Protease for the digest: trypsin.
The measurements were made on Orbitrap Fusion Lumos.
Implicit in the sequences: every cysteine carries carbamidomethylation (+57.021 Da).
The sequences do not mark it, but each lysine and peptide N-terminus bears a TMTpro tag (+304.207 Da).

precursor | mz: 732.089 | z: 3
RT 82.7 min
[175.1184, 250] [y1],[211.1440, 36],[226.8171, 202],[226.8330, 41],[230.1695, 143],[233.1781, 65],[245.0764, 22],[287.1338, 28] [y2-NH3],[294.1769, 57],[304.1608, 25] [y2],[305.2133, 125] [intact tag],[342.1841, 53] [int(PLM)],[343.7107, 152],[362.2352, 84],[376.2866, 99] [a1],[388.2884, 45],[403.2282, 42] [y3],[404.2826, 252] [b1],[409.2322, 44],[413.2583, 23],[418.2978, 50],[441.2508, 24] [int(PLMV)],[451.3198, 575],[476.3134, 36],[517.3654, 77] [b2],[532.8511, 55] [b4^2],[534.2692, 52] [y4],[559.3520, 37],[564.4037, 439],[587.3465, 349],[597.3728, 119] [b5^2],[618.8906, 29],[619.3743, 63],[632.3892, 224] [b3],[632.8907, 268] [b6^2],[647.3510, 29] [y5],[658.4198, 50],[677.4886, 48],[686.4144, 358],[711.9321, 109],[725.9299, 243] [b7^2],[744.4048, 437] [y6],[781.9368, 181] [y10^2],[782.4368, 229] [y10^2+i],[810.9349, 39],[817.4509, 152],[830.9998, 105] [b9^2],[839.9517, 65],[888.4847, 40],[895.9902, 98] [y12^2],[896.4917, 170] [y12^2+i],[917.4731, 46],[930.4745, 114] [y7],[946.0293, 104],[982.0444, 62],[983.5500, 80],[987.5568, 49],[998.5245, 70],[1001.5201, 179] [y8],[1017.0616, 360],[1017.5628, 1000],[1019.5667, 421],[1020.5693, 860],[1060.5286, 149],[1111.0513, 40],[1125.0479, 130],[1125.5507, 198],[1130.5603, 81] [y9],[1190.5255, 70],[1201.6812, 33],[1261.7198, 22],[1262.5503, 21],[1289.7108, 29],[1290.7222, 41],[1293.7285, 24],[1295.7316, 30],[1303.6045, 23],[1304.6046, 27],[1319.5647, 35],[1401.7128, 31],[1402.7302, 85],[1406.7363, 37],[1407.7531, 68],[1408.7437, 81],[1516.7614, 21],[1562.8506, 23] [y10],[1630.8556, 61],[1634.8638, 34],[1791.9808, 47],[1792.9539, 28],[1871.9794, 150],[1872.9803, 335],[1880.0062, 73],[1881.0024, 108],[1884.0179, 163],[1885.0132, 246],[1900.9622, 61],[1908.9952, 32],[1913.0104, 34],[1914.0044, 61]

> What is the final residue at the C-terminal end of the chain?
R, arginine.

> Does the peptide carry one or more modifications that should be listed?
Negative.

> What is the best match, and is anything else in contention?
VLDKEAWPLMVER (99%)
Probable second peptide in the scan: GPQVMLGYWQRPDATDEIIK [z=4] - 451.3198 = y1, 564.4037 = y2, 587.3465 = b3, 677.4886 = y3, 686.4144 = b4, 817.4509 = b5, 987.5568 = b7